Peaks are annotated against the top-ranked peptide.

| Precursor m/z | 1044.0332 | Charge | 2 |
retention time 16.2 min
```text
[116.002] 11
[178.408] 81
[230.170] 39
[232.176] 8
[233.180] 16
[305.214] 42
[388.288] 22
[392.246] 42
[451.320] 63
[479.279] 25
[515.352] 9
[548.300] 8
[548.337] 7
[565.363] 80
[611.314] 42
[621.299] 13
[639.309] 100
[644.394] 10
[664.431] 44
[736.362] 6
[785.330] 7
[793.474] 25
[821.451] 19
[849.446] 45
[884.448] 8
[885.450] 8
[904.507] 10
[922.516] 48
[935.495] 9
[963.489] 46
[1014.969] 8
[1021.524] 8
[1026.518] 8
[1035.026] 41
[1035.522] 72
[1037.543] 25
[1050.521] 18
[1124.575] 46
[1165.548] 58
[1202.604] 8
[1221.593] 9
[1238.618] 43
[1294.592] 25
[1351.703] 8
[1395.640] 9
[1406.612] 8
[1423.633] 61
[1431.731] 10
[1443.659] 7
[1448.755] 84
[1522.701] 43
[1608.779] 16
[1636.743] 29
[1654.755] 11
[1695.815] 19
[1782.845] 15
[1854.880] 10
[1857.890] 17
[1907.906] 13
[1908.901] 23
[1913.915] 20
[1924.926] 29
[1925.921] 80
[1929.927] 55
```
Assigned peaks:
mz,ion
451.32,y1
565.36,y2
664.43,y3
793.47,y4
922.52,y5
1037.54,y6
1124.58,y7
1238.62,y8
1351.70,y9
1448.76,y10
1608.78,y11
1695.82,y12
392.25,b1
479.28,b2
639.31,b3
736.36,b4
849.45,b5
963.49,b6
1050.52,b7
1165.55,b8
1294.59,b9
1423.63,b10
1522.70,b11
1636.74,b12
548.34,y2-NH3
904.51,y5-H2O
1221.59,y8-NH3
1431.73,y10-NH3
621.30,b3-H2O
1406.61,b10-NH3
611.31,a3
821.45,a5
935.50,a6
1395.64,a10
1035.03,precursor-H2O 2+
1035.52,precursor-NH3 2+
305.21,cleaved tag
Suggested sequence: [+304.2071]-SSC[+57.0215]PLNSDEEVNK[+304.2071] - 0.99
Modifications: a TMTpro tag on the N-terminus, carbamidomethylation on C3 and a TMTpro tag on K13; Calculated monoisotopic mass: 2086.0498 Da; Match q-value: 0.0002; From protein: Ester hydrolase C11orf54 (C11orf54, Q9H0W9); Taxon: Homo sapiens; Precursor neutral mass: 2086.052 Da; Order not fixed by the main ion series: none

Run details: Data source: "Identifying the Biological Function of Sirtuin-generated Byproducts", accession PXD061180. The sample analysed here came from Homo sapiens. Proteolytic enzyme: trypsin. Measured on Orbitrap Fusion Lumos (HCD).